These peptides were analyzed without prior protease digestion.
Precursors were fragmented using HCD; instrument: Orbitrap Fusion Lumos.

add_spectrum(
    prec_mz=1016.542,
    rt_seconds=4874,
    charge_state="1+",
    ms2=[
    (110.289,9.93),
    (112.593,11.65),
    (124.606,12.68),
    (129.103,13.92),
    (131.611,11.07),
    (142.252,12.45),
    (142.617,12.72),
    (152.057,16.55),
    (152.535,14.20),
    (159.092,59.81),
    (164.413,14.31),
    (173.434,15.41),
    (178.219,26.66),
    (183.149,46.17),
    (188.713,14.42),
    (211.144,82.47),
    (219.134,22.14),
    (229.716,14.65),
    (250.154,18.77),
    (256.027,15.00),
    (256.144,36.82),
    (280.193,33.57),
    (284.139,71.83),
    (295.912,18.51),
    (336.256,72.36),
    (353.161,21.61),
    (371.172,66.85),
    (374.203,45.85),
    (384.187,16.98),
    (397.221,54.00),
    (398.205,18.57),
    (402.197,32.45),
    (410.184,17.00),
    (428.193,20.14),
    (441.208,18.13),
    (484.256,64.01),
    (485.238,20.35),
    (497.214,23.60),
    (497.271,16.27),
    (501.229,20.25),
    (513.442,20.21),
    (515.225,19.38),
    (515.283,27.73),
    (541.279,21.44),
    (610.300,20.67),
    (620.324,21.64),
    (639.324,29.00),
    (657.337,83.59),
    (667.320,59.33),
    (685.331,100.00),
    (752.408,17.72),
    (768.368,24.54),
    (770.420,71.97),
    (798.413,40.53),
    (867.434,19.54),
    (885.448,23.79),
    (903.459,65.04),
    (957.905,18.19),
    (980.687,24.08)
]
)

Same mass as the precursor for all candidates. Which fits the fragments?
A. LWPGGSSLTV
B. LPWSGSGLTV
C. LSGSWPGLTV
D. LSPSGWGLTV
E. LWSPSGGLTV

Candidate B: LPWSGSGLTV.

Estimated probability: 99%
Labelled peaks: b7 685.33, a7 657.34, b2 211.14, a8 770.42, int. PWS 371.17, y9 903.46, b4 484.26, imm. W 159.09, b7-H2O 667.32, b3 397.22, a2 183.15, b8 798.41, y6-H2O 515.28, y9-H2O 885.45, y2 219.13, y7 620.32, int. PWS-H2O 353.16, b5 541.28, b6-H2O 610.30, int. PWSG 428.19, int. PWSGS 515.23